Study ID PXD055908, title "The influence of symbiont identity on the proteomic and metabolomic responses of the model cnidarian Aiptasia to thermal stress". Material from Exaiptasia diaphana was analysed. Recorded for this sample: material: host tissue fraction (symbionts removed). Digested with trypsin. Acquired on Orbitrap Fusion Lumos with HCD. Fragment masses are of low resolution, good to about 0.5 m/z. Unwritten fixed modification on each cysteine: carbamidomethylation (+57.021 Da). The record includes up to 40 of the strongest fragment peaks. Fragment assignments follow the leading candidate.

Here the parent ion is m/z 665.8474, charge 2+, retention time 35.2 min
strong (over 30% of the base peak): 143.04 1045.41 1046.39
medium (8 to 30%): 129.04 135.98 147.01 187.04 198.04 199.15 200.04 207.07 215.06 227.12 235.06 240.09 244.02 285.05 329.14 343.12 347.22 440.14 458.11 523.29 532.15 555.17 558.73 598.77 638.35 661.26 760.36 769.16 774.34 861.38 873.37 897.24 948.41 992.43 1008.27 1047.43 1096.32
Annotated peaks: y(1)-18 = 129.04; y(1) = 147.01; a(2) = 187.04; b(2) = 215.06; b(3) = 329.14; b(4)-18 = 440.14; b(4) = 458.11; y(5) = 532.15; y(10)(2+) = 558.73; y(6) = 661.26; y(7) = 774.34; y(8) = 873.37
Call: DVNEVIEAGKEK
Confidence: 0.90
Modified residues: none | Molecular formula: C56H95N15O22 | Error: +2.0 ppm | Share of listed intensity explained: 21% | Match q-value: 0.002 | Protein's organism: Exaiptasia diaphana | Precursor neutral mass: 1329.680 Da